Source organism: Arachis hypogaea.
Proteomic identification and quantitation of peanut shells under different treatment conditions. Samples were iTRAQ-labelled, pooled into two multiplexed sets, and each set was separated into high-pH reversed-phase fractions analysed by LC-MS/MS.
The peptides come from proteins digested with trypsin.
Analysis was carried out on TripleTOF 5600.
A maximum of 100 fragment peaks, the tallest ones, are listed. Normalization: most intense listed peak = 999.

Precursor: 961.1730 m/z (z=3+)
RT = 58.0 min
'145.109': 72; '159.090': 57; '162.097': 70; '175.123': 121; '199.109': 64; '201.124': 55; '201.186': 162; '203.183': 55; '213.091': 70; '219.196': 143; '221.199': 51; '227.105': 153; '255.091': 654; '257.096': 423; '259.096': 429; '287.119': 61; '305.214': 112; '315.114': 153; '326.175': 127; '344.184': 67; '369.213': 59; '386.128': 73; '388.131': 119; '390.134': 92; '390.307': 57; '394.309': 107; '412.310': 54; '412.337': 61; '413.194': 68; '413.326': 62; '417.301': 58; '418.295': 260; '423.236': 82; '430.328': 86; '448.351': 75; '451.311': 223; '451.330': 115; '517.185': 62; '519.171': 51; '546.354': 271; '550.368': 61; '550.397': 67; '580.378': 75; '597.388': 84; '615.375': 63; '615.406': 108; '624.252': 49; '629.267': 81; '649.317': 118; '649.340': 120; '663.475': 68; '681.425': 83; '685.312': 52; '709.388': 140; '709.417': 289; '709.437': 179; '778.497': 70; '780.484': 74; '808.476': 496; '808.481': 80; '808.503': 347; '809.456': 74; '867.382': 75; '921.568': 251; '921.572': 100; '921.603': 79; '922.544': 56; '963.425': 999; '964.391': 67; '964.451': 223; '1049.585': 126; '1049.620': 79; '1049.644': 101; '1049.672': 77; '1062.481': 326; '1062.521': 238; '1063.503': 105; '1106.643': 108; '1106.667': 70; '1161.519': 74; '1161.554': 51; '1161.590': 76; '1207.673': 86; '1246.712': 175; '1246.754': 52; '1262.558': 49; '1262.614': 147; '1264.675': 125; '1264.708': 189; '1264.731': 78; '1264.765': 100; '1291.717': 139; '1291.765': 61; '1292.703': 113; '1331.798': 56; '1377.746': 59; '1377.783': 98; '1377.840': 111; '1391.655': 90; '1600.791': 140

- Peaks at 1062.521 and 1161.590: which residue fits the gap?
  Peak-to-peak difference 99.069; matches valine (V), residue mass 99.068.

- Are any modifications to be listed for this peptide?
  Yes, it has an iTRAQ 8-plex tag on the N-terminus and carbamidomethylation on C18.

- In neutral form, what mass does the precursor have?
  The neutral mass is 2880.497 Da, from (m/z − 1.00728) × 3.

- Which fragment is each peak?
  423.236 y3+, 649.340 y5+, 963.425 y8+, 1062.521 y9+, 1161.590 y10+, 1262.614 y11+, 1391.655 y12+, 418.295 b1+, 546.354 b2+, 709.417 b3+, 808.481 b4+, 921.572 b5+, 1049.620 b6+, 1106.643 b7+, 1264.731 b9+, 1377.783 b10+, 1600.791 y14-NH3+, 1246.712 b9-H2O+, 390.307 a1+, 681.425 a3+, 780.484 a4+, 315.114 internal-PGC(cam), 305.214 whole tag

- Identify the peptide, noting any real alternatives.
  (itraq8)-LQYVLQGTGILETVVPGC(cam)PETFR
Reliability: secure, 99%

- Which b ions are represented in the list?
  b1, b2, b3, b4, b5, b6, b7, b9 and b10.

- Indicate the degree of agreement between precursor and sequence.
  m/z (calc) = 961.1860; error = -13.5 ppm.